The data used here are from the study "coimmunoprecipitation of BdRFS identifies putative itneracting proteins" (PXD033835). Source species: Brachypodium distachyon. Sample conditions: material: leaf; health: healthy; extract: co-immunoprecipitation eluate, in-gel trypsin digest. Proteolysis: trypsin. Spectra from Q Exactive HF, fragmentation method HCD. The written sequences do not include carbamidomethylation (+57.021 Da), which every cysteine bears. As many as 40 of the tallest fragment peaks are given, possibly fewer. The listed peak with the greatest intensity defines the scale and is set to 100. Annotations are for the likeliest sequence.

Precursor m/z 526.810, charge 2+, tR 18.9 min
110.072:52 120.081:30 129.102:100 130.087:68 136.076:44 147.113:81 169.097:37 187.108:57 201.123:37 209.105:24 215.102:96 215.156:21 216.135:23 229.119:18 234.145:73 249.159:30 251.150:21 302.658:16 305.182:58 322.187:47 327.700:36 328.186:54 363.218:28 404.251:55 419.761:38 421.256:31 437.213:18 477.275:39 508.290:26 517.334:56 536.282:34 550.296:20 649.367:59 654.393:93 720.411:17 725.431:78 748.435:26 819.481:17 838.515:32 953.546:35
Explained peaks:
- 110.072: imm H
- 129.102: y1-H2O
- 130.087: y1-NH3
- 147.113: y1
- 187.108: a2
- 201.123: int(DL-CO)
- 209.105: int(AH)
- 215.102: b2
- 216.135: y2-H2O
- 229.119: int(DL)
- 234.145: y2
- 251.150: int(HL)
- 305.182: y3
- 322.187: int(LAH)
- 327.700: y6++
- 328.186: b3
- 363.218: y7++
- 404.251: y4
- 419.761: y8++
- 421.256: int(AHLV)
- 437.213: int(DLAH)
- 477.275: y9++
- 508.290: a5
- 517.334: y5
- 536.282: b5
- 649.367: b6
- 654.393: y6
- 725.431: y7
- 748.435: b7
- 838.515: y8
- 953.546: y9
Proposed peptides:
- VDLAHLVASK (secure)
Formula: C47H81N13O14; Theoretical neutral mass: 1051.6026 Da; Explained intensity: 87%; Backbone bonds with an ion: 9 of 9; From protein: Glyceraldehyde-3-phosphate dehydrogenase (LOC100829538, A0A0Q3LKL4); Position in protein: 407-416; Cleavage: one end was not made by the enzyme; Order taken from the database: none